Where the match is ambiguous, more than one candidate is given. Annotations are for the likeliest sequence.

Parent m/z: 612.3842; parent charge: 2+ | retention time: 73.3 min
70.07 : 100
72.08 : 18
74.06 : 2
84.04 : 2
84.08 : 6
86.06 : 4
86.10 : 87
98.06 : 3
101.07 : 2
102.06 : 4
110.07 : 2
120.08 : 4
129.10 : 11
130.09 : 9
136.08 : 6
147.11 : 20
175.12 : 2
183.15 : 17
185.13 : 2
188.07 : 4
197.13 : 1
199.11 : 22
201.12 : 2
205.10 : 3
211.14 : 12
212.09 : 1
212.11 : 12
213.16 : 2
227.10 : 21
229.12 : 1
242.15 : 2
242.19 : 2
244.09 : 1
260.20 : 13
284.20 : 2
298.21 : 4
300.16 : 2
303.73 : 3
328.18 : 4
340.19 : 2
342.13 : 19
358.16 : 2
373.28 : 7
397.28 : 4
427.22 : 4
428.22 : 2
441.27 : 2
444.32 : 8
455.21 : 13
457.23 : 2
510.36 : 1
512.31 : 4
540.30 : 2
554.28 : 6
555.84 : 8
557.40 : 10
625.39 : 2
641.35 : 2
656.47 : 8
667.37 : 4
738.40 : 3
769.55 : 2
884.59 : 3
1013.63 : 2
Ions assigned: 147.11 = y1+, 260.20 = y2+, 373.28 = y3+, 444.32 = y4+, 557.40 = y5+, 656.47 = y6+, 769.55 = y7+, 884.59 = y8+, 1013.63 = y9+, 555.84 = y10++, 211.14 = b2+, 340.19 = b3+, 455.21 = b4+, 667.37 = b6+, 129.10 = y1-H2O+, 130.09 = y1-NH3+, 242.19 = y2-H2O+, 183.15 = a2+, 427.22 = a4+, 185.13 = internal-LA, 199.11 = internal-PE-CO, 201.12 = internal-DL-CO, 213.16 = internal-LV, 227.10 = internal-PE, 229.12 = internal-DL, 284.20 = internal-VLA, 298.21 = internal-LAL, 328.18 = internal-DLV, 342.13 = internal-PED, 358.16 = internal-EDL, 397.28 = internal-LVLA, 441.27 = internal-DLVL, 457.23 = internal-EDLV, 554.28 = internal-PEDLV, 70.07 = imm. P, 72.08 = imm. V, 84.04 = imm. E-H2O, 84.08 = imm. K-NH3, 86.10 = imm. L/I, 102.06 = imm. E
Suggested sequence: LPEDLVLALLK 99%
Elemental formula: C58H102N12O16 | Precursor error: +0.1 ppm | Explained intensity: 86% | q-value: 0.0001 | Taxon: Fructobacillus tropaeoli | Stretches of unproven order: none

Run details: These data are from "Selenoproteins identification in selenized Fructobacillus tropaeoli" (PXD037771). Taxonomy: Fructobacillus tropaeoli. The sample was digested using trypsin. MS instrument: Q Exactive HF | fragmentation: HCD.